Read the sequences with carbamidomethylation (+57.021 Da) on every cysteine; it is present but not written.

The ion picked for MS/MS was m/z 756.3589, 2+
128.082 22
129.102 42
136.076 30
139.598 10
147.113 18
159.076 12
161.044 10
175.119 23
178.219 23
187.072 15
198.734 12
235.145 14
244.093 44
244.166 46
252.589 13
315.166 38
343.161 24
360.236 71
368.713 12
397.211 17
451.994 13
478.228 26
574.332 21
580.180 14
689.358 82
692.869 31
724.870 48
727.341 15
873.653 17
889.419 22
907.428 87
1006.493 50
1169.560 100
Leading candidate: GEGVYVW(diox)DVDGKR
Conf.: probable, 90%
Runners-up: none
Monoisotopic mass: 1510.7052 Da
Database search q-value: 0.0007
Observed mass: 1510.703 Da
Residues the ladder does not order: G1-E2, V9-D10, G11-K12
What each peak is: [(1169.560, "y9"), (907.428, "y7"), (689.358, "y6"), (360.236, "y3"), (1006.493, "y8"), (244.093, "b3"), (315.166, "a4"), (136.076, "imm. Y"), (343.161, "b4"), (175.119, "y1"), (889.419, "y7-18"), (574.332, "y5"), (187.072, "b2"), (159.076, "a2")]

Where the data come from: Sample source (organism): Flavobacterium johnsoniae UW101. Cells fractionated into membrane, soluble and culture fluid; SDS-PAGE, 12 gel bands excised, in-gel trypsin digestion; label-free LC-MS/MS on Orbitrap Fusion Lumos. The sample: strain: UW101; extract: SDS-PAGE gel bands, trypsin digest. Peptides were produced with trypsin as the protease. For these measurements the instrument was Orbitrap Fusion Lumos.